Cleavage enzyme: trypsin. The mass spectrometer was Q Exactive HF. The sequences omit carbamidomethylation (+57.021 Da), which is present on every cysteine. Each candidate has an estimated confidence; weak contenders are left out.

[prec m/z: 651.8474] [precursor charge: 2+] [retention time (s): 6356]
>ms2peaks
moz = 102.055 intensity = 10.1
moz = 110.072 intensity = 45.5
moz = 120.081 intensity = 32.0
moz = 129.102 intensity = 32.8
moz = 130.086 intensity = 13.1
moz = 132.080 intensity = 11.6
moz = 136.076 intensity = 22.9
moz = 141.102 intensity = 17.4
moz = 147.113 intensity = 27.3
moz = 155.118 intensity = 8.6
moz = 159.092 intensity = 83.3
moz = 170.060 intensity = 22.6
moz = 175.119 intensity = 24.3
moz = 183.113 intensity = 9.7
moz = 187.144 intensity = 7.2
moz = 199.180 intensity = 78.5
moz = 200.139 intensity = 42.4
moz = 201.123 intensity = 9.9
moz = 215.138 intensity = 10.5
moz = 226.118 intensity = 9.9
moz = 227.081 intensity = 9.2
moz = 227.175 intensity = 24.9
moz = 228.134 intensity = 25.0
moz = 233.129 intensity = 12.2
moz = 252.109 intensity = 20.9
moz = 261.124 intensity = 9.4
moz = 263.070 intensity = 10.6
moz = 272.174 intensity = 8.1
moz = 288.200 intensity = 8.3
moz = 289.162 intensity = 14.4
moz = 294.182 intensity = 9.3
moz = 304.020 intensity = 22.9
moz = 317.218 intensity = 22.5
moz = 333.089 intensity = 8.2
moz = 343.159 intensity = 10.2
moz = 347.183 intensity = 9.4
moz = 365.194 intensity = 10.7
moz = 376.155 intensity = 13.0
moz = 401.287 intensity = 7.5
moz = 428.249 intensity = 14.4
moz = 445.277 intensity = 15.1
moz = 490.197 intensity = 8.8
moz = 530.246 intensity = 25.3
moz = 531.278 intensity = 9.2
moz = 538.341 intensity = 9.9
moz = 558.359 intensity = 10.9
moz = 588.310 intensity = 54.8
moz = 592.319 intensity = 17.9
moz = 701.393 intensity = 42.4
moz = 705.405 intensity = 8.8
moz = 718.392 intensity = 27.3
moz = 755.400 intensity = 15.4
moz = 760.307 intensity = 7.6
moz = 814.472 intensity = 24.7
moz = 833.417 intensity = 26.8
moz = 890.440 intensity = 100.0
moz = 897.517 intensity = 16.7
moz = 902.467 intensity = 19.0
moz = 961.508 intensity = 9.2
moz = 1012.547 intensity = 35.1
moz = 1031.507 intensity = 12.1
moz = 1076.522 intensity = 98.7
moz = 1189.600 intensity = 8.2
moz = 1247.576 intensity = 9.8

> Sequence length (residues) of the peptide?
11 residues long.

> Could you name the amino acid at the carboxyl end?
K, lysine.

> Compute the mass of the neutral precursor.
A neutral mass of 1301.680 Da follows from (m/z − 1.00728) × 2.

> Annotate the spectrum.
147.11 → y1
317.22 → y3
445.28 → y4
558.36 → y5
718.39 → y6
833.42 → y7
890.44 → y8
1076.52 → y9
1189.60 → y10
227.18 → b2
129.10 → y1-H2O
130.09 → y1-NH3
428.25 → y4-NH3
530.25 → y9-NH3++
199.18 → a2
159.09 → Imm-W

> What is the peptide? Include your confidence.
ILWGDCLQGLK, probability 0.99
Probable second peptide in the scan: HNLLNLSEEFGCHLIR, 3+, precursor 651.33. Ions: y1 175.12, b2 252.11, y2 288.20, b3 365.19, y3 401.29, y4 538.34, b5 592.32, b6 705.41, y6 755.40, y7 902.47, y8 1031.51, y10 1247.58